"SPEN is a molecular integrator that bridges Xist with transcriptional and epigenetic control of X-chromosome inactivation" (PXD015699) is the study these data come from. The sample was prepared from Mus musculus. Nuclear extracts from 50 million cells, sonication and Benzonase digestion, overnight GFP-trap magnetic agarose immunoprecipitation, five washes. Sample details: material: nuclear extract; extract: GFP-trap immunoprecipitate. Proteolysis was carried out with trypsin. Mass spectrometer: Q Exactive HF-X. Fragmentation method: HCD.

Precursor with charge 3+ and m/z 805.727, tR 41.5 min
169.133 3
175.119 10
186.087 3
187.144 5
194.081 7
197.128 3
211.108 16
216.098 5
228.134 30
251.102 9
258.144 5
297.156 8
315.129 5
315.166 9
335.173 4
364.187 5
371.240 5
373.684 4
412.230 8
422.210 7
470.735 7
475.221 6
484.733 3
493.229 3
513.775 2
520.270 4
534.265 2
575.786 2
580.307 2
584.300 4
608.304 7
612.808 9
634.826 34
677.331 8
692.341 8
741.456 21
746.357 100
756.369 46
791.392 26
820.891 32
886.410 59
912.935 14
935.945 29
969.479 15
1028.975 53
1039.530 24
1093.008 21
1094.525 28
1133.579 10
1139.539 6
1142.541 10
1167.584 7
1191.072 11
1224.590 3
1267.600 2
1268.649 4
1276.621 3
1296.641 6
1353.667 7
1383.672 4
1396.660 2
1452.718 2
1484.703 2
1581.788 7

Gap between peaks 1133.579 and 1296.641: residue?
The gap equals 163.062 and corresponds to tyrosine (Y), which has a residue mass of 163.063.

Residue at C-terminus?
Lysine, written K.

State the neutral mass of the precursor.
It comes to 2414.159 Da, via (m/z − 1.00728) × 3.

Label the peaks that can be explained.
[(211.108, "b2-NH3"), (228.134, "b2"), (258.144, "y2-NH3"), (297.156, "b3-H2O"), (315.166, "b3"), (364.187, "internal-SYL"), (412.230, "y3"), (493.229, "internal-SYLE"), (692.341, "y11 2+"), (791.392, "y13 2+"), (886.410, "b15-NH3 2+"), (912.935, "y15 2+"), (969.479, "y16 2+"), (1094.525, "y18 2+"), (1133.579, "y9"), (1296.641, "y10"), (1383.672, "y11"), (1581.788, "y13")]

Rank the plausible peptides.
1) VQSYLENPTSYHLQQSQHQK (firm, 99%)
Likely co-fragmented peptide: RPQYSNPPVQGEVMEGADNQGAGEQGRPVR [z=4] - y1 175.119, y3 371.240, b6 746.357, b9 1039.530, b10 1167.584, y12 1268.649, b13 1452.718